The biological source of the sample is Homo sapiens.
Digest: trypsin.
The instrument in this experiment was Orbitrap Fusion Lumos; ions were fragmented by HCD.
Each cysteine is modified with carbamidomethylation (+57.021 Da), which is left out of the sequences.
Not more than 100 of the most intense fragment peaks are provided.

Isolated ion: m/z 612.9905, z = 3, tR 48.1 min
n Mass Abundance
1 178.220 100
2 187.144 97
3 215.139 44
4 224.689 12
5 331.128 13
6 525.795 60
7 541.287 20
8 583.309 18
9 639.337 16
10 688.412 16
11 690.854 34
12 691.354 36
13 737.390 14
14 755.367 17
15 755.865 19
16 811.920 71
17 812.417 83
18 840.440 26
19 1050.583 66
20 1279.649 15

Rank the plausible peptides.
#1 TILESQDPLGK(+114.04)HQTR (99%)

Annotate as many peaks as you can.
  541.287 y(4)
  840.440 y(6) +GK(+114.04)
  1050.583 y(8) +PL
  525.795 y(8) 2+
  583.309 y(9) 2+ +D
  690.854 y(11) 2+ +SQ
  755.367 y(12) 2+ +E
  811.920 y(13) 2+ +L
  215.139 b(2) +TI
  1279.649 b(11)-NH3
  187.144 a(2)
  331.128 internal SQD
  691.354 y(11) 2+ isotope
  755.865 y(12) 2+ isotope
  812.417 y(13) 2+ isotope

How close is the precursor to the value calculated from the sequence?
The expected m/z is 612.9903, making the error +0.4 ppm.

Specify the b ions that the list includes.
b2.